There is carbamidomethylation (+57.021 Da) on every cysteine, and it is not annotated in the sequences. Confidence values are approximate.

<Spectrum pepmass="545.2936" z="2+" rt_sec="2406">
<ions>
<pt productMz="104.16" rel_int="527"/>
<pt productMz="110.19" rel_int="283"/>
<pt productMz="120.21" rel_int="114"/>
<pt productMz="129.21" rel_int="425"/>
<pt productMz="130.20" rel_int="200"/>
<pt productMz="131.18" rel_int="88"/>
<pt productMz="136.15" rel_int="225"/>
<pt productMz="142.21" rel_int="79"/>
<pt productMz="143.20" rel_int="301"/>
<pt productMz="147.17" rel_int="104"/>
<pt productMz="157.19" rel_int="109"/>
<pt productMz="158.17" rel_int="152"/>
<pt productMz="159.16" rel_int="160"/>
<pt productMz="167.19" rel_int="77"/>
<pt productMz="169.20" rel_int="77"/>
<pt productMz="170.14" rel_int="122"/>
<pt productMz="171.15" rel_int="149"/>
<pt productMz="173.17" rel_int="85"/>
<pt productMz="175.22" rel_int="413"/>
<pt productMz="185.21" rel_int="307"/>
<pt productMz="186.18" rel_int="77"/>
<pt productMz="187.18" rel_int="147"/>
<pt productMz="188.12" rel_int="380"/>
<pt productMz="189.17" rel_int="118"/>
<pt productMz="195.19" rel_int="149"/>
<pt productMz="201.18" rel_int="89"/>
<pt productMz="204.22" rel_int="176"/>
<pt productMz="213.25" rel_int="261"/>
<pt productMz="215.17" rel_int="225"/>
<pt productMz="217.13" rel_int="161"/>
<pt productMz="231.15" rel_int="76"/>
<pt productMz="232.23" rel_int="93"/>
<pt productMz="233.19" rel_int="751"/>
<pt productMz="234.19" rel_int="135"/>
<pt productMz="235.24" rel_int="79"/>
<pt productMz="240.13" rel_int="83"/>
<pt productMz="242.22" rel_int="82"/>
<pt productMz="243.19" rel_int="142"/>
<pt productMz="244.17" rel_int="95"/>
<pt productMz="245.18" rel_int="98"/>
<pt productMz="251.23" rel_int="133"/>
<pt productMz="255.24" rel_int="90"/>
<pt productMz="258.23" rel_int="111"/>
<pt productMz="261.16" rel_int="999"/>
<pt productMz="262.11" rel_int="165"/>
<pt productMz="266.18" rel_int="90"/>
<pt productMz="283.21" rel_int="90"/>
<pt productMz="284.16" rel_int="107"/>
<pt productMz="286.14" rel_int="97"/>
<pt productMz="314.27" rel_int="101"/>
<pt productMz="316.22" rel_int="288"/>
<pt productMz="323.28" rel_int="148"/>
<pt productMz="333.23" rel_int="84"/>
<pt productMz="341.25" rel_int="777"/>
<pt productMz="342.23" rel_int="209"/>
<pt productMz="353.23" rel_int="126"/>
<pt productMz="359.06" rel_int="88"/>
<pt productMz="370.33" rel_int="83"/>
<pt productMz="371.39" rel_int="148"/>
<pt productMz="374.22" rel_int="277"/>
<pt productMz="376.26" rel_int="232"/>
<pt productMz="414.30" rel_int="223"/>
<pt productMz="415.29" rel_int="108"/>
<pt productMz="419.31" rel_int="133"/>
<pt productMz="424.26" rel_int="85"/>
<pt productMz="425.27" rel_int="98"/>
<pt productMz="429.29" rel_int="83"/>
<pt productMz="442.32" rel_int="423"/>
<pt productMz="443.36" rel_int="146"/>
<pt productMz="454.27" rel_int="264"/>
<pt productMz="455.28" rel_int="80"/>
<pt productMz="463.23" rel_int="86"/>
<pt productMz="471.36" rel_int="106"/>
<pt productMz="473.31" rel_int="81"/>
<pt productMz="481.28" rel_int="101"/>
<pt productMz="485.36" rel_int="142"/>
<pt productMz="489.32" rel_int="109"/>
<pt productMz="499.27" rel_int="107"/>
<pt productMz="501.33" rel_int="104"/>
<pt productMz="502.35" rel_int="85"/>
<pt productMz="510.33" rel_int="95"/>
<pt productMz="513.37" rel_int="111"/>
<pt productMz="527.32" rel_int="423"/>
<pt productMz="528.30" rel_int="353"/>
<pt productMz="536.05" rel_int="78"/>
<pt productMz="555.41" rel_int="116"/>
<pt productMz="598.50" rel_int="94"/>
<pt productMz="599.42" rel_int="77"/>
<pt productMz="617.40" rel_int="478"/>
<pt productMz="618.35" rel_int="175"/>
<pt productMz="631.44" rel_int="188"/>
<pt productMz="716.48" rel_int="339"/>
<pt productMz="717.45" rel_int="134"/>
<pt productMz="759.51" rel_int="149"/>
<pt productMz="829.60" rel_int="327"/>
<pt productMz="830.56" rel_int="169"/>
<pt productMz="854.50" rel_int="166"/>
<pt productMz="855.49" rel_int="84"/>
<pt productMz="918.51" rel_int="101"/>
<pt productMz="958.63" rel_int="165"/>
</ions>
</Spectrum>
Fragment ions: y1 +K = 147.17, y2 +G = 204.22, y3 +H = 341.25, y4 +L = 454.27, y5 +Y = 617.40, y6 +V = 716.48, y7 +L = 829.60, y8 +E = 958.63, b2 +ME = 261.16, b3 +L = 374.22, b4 +V = 473.31, y1-H2O = 129.21, y2-NH3 = 187.18, y3-H2O = 323.28, b2-H2O = 243.19, a2 = 233.19, H immonium = 110.19, Y immonium = 136.15, y6 13C = 717.45, y7 13C = 830.56
Sequence: MELVYLHGK (confident)
PTMs: none
Monoisotopic mass: 1088.5689 Da
Precursor mass error: +3.5 ppm
Matched intensity: 35%
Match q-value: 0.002
Protein's organism: Trypanosoma brucei
Measured neutral mass: 1088.573 Da

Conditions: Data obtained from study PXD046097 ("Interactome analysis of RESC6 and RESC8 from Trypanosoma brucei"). The biological material was derived from Trypanosoma brucei. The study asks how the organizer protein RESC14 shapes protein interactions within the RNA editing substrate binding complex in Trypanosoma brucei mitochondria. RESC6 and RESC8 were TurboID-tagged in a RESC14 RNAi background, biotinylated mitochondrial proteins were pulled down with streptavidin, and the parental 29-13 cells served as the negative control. Sample details: strain: procyclic form 29-13; material: mitochondrial extract; extract: streptavidin pulldown of biotinylated proteins; genotype: RESC8-TurboID, RESC14 RNAi. The sample was digested using trypsin. Spectra from Orbitrap Fusion Lumos, fragmentation method HCD. The fragment scans are low resolution (about ±0.5 m/z).